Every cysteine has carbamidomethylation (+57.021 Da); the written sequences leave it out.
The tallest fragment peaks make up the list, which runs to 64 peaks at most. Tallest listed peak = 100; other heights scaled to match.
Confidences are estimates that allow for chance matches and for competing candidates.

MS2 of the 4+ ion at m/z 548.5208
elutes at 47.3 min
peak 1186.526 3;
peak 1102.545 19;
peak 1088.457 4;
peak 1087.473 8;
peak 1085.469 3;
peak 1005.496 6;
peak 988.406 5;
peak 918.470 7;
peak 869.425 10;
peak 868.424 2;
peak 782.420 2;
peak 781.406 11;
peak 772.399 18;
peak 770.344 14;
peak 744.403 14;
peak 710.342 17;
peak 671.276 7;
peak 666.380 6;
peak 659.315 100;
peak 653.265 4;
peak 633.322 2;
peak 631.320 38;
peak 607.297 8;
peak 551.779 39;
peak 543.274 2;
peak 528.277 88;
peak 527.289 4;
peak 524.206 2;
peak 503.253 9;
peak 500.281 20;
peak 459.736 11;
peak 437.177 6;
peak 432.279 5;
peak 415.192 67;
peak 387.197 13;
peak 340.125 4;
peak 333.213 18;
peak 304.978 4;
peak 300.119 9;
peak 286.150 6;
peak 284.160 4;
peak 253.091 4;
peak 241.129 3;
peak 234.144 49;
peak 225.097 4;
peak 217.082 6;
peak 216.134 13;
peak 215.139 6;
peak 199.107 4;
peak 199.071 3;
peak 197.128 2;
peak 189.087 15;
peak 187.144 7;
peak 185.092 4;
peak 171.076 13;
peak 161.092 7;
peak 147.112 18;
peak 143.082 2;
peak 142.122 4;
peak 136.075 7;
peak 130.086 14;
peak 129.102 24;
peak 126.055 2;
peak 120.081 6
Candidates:
1. REEIMITSEPSHDSFVVSK [0.99]
Molecular formula: C94H151N25O33S
Precursor mass error: -3.9 ppm
Explained intensity: 88%
Cleavages seen: 14 of 18
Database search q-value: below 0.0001
Species: Mus musculus
Order not shown by the fragments: R1-E2, T7-E9, S14-F15
Fragment assignments: 147.11 y1, 234.14 y2, 333.21 y3, 432.28 y4, 666.38 y6, 781.41 y7, 918.47 y8, 459.74 y8++, 1005.50 y9, 503.25 y9++, 1102.55 y10, 551.78 y10++, 710.34 y13++, 286.15 b2, 415.19 b3, 528.28 b4, 659.32 b5, 772.40 b6, 129.10 y1-H2O, 130.09 y1-NH3, 216.13 y2-H2O, 607.30 y11-H2O++, 387.20 a3, 500.28 a4, 631.32 a5, 744.40 a6, 161.09 internal-TS-CO, 171.08 internal-TS-H2O, 185.09 internal-PS, 187.14 internal-IT-CO, 189.09 internal-TS, 197.13 internal-IT-H2O, 199.07 internal-SE-H2O, 215.14 internal-IT, 217.08 internal-SE, 225.10 internal-SH, 253.09 internal-HD, 340.13 internal-SHD, 437.18 internal-PSHD, 524.21 internal-PSHDS, 671.28 internal-PSHDSF, 120.08 imm. F

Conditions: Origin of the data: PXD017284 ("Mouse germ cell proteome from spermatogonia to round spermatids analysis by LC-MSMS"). Taxon: Mus musculus. Recorded for this sample: material: male germ cells; time: round spermatids; fraction: fraction 1. Digestion of the proteins employed trypsin. Fragmentation: HCD; instrument: Q Exactive HF.